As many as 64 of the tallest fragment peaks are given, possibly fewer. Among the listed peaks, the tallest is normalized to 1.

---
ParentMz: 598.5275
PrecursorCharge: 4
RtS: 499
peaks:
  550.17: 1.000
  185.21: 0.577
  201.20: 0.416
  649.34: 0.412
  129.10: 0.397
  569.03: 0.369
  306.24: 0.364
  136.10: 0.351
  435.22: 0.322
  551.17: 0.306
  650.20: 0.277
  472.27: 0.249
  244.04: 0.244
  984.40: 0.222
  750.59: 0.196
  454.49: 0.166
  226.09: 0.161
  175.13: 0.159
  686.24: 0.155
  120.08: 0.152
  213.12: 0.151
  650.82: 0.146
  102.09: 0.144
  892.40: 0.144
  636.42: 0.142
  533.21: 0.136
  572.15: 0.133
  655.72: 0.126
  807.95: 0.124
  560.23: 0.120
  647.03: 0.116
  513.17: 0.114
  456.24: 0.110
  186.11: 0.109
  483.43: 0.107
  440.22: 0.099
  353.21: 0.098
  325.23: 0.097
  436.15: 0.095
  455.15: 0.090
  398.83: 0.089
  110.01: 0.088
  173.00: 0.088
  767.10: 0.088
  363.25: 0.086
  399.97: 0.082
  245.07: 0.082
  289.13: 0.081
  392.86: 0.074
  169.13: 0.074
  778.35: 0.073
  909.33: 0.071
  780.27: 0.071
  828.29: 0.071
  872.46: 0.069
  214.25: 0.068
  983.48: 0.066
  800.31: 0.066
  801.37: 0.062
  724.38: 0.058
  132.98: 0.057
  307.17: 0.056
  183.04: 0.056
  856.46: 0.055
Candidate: DIKDPARDPQYAENEVDEMR
Confidence in the match: firm
Alternatives: none found
Modifications: none
Error: +0.0 ppm
Matched intensity: 48%
Backbone bonds with an ion: 12 of 19
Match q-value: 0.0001
Peak labels: 175.13 y1+ | 306.24 y2+ | 435.22 y3+ | 550.17 y4+ | 649.34 y5+ | 325.23 y5++ | 778.35 y6+ | 892.40 y7+ | 472.27 b4+ | 398.83 b7++ | 456.24 b8++ | 569.03 b10++ | 650.82 b11++ | 750.59 b13++ | 289.13 y2-NH3+ | 533.21 y4-NH3+ | 201.20 a2+ | 136.10 imm. Y | 436.15 y3+ isotope | 551.17 y4+ isotope

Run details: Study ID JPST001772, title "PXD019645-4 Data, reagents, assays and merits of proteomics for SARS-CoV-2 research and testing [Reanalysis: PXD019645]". Protease: trypsin. The data come from Orbitrap Fusion Lumos. Fragments were measured at unit resolution, so match them within 0.5 m/z.